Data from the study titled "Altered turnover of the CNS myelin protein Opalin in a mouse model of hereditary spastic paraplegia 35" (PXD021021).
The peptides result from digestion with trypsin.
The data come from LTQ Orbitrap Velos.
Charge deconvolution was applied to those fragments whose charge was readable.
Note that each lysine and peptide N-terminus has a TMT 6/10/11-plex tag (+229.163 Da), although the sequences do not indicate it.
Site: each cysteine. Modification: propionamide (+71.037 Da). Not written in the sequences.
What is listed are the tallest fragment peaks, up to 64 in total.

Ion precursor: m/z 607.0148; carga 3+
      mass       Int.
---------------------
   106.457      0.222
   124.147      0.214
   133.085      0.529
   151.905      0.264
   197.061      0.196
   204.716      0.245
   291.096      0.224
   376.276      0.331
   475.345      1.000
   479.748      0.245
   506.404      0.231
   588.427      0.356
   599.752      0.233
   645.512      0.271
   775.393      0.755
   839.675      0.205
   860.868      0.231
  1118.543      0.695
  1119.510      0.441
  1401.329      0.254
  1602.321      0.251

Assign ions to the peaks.
376.28 y1
475.35 y2
588.43 y3
775.39 b4
1118.54 b7

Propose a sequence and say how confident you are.
CLEEVEDLIVK (99%)